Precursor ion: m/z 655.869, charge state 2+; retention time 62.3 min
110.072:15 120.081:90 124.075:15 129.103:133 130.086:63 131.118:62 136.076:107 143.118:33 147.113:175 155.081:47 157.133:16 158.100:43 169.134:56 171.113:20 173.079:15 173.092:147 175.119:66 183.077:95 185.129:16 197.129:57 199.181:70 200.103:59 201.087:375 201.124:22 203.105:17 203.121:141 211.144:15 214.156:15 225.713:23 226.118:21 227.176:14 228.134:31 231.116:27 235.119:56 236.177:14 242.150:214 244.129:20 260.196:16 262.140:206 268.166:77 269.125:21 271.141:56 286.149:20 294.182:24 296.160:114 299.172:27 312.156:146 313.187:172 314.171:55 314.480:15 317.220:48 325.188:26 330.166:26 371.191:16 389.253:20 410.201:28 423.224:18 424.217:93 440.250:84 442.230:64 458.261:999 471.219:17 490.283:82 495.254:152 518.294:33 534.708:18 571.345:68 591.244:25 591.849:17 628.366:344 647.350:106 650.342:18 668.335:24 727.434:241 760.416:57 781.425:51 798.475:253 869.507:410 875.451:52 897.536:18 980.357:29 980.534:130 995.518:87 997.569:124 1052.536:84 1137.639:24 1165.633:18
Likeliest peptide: EALQAAVGLPVDK
Certainty: 0.99
PTMs: none
Calculated monoisotopic mass: 1309.7242 Da
Bond coverage: 10 of 12
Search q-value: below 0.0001
Peaks accounted for: 458.261 -> y4, 869.507 -> y9, 201.087 -> b2, 628.366 -> y6, 798.475 -> y8, 727.434 -> y7, 242.150 -> internal LQ, 262.140 -> y2, 147.113 -> y1, 313.187 -> internal ALQ, 495.254 -> b5-H2O, 173.092 -> a2, 312.156 -> internal PVD, 129.103 -> y1-H2O, 980.534 -> y10-NH3, 997.569 -> y10, 296.160 -> b3-H2O, 647.350 -> precursor-NH3(2+), 183.077 -> b2-H2O, 424.217 -> b4-H2O, 440.250 -> y4-H2O, 490.283 -> y10-H2O(2+), 268.166 -> internal GLP, 571.345 -> y5, 442.230 -> b4, 130.086 -> y1-NH3, 200.103 -> internal QA, 197.129 -> internal PV, 169.134 -> internal PV-CO, 271.141 -> internal QAA, 314.171 -> b3, 143.118 -> internal AV-CO, 228.134 -> internal AVG, 299.172 -> internal AAVG, 171.113 -> internal AV, 244.129 -> y2-H2O, 185.129 -> internal AL, 157.133 -> internal AL-CO, 214.156 -> internal LQ-CO, 211.144 -> internal LP
Probable second peptide in the scan: ERPIGDLVDGLK/2 at m/z 656.37, with 260.196 -> y2, 286.149 -> b2, 317.220 -> y3, 668.335 -> b6, 781.425 -> b7, 995.518 -> b9, 1052.536 -> b10

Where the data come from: The sample originates from Solanum lycopersicum. Proteomes of tomato Micro-Tom wild type and gh3 mutant stamens are compared. Stamens from 10 mm buds were sampled under normal conditions and after 5 days of heat stress. The design tests genotype and heat effects. Recorded for this sample: strain: Micro-Tom; material: stamens from 10 mm floral buds. Digestion enzyme: trypsin. Instrument | Q Exactive.